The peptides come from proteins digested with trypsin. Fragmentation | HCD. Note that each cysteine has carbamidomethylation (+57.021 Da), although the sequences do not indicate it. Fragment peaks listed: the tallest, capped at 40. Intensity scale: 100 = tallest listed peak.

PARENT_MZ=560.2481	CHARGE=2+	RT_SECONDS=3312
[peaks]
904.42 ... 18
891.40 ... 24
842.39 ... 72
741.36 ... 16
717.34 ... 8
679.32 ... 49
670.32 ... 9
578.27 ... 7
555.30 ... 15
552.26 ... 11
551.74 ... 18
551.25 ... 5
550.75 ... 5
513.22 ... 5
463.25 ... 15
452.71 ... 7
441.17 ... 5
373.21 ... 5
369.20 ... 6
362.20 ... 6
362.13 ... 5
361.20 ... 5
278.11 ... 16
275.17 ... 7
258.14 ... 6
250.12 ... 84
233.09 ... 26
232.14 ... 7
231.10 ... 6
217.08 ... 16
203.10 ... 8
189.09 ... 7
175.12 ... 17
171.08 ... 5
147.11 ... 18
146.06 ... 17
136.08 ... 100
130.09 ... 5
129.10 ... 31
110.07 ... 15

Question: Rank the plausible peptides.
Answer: {"NYYTDTSQK": 0.90}

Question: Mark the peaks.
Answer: 129.10: y1-H2O, 130.09: y1-NH3, 136.08: Y immonium, 147.11: y1, 171.08: internal TS-H2O, 189.09: internal TS, 217.08: internal TD, 250.12: a2, 258.14: y2-NH3, 275.17: y2, 278.11: b2, 362.20: y3, 441.17: b3, 463.25: y4, 551.25: p-H2O 2+, 551.74: p-NH3 2+, 578.27: y5, 679.32: y6, 842.39: y7

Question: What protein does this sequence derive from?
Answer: Complement receptor type 2 (CR2, P20023), residues 1005 to 1013.

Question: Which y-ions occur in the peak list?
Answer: y1, y2, y3, y4, y5, y6 and y7.

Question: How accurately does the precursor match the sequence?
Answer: That is an error of -5.7 ppm, since the calculated m/z is 560.2513.

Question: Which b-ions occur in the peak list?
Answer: b2 and b3.